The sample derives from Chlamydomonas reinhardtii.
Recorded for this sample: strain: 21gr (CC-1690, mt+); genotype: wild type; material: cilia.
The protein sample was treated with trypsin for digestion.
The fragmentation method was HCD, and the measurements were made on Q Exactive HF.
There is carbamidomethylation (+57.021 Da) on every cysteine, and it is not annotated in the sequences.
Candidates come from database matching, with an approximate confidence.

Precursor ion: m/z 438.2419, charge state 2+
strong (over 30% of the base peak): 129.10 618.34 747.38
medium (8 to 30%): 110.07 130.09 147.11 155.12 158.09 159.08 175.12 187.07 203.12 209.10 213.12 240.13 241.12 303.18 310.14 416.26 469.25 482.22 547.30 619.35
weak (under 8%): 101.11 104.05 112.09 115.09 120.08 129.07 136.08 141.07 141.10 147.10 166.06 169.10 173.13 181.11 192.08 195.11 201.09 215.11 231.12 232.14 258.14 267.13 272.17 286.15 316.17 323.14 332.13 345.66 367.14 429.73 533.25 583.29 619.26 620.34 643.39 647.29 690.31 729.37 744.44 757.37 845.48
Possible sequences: {"KEAMLAGR": 0.99}
Formula: C36H66N12O11S | Calculated mass: 874.4695 Da | Explained intensity: 39% | Bonds covered: 7 of 7 | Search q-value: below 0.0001 | Stretches of unproven order: none
Matched peaks: 101.11 a1; 104.05 immonium M; 112.09 immonium R-17; 158.09 y1-17; 175.12 y1; 215.11 y2-17; 232.14 y2; 240.13 b2-18; 241.12 b2-17; 258.14 b2; 286.15 y3-17; 303.18 y3; 316.17 internal AML; 332.13 internal EAM; 416.26 y4; 429.73 prec-17(2+); 547.30 y5; 618.34 y6; 729.37 y7-18; 747.38 y7